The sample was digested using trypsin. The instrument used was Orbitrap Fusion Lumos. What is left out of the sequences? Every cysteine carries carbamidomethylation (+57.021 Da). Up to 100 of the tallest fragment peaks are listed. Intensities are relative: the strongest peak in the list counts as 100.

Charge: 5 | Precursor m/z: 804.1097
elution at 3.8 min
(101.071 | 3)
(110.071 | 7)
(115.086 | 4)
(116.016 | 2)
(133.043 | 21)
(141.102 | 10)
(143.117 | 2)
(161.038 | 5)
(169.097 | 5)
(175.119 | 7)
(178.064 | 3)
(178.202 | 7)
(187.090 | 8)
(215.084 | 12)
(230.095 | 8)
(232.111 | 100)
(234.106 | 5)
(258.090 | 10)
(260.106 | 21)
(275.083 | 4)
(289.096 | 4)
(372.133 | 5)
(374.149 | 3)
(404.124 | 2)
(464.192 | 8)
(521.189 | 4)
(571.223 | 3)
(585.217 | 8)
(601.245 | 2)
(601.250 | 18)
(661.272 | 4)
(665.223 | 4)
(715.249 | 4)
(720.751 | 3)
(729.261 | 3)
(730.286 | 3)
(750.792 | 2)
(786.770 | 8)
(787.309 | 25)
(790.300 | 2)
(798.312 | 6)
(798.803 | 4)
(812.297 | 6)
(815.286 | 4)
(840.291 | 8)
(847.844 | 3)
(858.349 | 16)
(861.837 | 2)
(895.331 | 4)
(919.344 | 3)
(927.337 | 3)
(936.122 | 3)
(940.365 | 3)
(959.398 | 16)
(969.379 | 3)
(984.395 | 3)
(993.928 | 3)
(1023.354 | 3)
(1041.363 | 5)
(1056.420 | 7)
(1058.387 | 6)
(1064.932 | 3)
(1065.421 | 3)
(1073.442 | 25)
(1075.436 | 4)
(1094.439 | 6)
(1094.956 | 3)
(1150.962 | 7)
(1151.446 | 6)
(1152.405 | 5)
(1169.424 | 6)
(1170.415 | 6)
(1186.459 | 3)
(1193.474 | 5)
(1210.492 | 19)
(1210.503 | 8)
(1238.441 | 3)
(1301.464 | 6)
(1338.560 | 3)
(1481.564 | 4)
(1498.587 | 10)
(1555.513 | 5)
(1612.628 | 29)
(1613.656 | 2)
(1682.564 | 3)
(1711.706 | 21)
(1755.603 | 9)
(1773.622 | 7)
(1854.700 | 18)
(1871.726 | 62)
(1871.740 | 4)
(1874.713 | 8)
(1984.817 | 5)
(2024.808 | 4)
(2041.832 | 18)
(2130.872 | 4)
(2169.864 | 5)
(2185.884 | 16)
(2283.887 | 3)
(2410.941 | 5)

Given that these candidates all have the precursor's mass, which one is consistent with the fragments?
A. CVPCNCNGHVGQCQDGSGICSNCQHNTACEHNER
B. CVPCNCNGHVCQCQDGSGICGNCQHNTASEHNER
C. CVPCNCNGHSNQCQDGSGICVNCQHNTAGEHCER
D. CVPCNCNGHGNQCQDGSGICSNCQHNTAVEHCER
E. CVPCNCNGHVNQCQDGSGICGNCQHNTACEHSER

Which one? C, CVPCNCNGHSNQCQDGSGICVNCQHNTAGEHCER. Ion types: b and y; matched: 6 for A, 5 for B, 20 for C, 8 for D and 5 for E.

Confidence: very high, 99%
Assignments: y1 = 175.12, y3 = 464.19, y4 = 601.25, y5 = 730.29, y6 = 787.31, y7 = 858.35, y8 = 959.40, y9 = 1073.44, y10 = 1210.50, y11 = 1338.56, y12 = 1498.59, y13 = 1612.63, y14 = 1711.71, y15 = 1871.74, y16 = 1984.82, y17 = 2041.83, y18++ = 1064.93, y19 = 2185.88, y20++ = 1150.96, b2 = 260.11, y9-NH3 = 1056.42, y10-NH3 = 1193.47, y11-NH3++ = 661.27, y12-NH3 = 1481.56, y13-NH3++ = 798.31, y14-NH3++ = 847.84, y15-NH3 = 1854.70, y16-NH3++ = 984.40, y17-NH3 = 2024.81, y20-NH3 = 2283.89, y21-H2O = 2410.94, a1 = 133.04, a2 = 232.11, PC-CO internal = 230.10, PC internal = 258.09, CN internal = 275.08, QC internal = 289.10, PCN internal = 372.13, CVN internal = 374.15, CQD internal = 404.12, imm Q = 101.07, imm H = 110.07